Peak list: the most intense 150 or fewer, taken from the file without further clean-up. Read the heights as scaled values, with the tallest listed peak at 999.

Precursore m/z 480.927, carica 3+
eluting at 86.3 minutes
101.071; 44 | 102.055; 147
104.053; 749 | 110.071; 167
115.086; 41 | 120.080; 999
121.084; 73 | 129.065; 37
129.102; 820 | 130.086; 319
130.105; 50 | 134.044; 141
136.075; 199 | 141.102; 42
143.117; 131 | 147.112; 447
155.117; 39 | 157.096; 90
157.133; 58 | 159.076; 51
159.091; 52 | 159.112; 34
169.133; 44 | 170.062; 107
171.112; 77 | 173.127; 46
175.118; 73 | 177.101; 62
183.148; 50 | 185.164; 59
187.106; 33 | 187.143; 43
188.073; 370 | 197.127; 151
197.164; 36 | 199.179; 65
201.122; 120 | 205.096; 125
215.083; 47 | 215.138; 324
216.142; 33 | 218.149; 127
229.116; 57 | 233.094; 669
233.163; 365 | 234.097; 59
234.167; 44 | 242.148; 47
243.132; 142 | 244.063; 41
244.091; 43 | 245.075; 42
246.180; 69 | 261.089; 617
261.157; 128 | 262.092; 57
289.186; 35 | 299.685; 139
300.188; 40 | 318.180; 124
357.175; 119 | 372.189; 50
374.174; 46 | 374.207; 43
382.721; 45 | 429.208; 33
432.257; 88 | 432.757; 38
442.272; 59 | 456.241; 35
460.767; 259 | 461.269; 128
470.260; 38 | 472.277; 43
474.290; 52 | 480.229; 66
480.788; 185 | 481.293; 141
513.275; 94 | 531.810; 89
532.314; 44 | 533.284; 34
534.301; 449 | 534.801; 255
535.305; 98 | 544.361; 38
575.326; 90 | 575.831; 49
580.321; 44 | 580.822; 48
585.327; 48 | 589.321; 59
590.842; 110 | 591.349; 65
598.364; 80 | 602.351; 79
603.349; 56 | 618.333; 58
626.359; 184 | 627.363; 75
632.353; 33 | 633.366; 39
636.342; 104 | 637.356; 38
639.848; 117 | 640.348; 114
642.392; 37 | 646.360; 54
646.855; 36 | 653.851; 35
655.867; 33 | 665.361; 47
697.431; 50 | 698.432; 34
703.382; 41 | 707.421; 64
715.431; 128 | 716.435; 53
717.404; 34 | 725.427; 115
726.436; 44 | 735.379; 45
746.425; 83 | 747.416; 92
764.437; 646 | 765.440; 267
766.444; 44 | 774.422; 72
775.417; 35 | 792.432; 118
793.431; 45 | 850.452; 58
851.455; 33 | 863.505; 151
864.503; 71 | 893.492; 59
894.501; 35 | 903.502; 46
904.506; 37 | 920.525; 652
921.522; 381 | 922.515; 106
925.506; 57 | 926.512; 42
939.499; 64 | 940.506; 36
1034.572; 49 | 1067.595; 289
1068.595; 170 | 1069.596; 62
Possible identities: {"MEIFGVGYRVAAK": "99%"}
PTMs: none | Share of listed intensity explained: 65% | Bond coverage: 9 of 12 | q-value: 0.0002 | Measured neutral mass: 1439.759 Da
Fragment assignments:
147.112 y1
218.149 y2
289.186 y3
707.421 y6
764.437 y7
382.721 y7++
863.505 y8
432.257 y8++
920.525 y9
460.767 y9++
1067.595 y10
534.301 y10++
590.842 y11++
261.089 b2
374.174 b3
129.102 y1-H2O
130.086 y1-NH3
201.122 y2-NH3
747.416 y7-NH3
374.207 y7-NH3++
903.502 y9-NH3
646.360 y12-H2O++
233.094 a2
143.117 int. VA-CO
157.096 int. GV
171.112 int. VA
177.101 int. FG-CO
205.096 int. FG
215.138 int. EI-CO
233.163 int. IF-CO
242.148 int. VAA
243.132 int. EI
261.157 int. IF
318.180 int. IFG
102.055 immonium E
104.053 immonium M
120.080 immonium F
136.075 immonium Y
121.084 immonium F M+1
130.105 y1-H2O M+1
216.142 int. EI-CO M+1
234.097 a2 M+1
234.167 int. IF-CO M+1
262.092 b2 M+1
432.757 y8++ M+1
461.269 y9++ M+1
534.801 y10++ M+1
535.305 y10++ M+2
591.349 y11++ M+1
646.855 y12-H2O++ M+1
765.440 y7 M+1
766.444 y7 M+2
864.503 y8 M+1
904.506 y9-NH3 M+1
921.522 y9 M+1
1068.595 y10 M+1
1069.596 y10 M+2

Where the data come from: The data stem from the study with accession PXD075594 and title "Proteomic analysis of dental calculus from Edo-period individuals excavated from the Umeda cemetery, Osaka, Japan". Experimental condition: organism: Homo sapiens; material: dental calculus (archaeological). Cleavage enzyme: trypsin. The fragmentation method was HCD, and the measurements were made on Q Exactive Plus.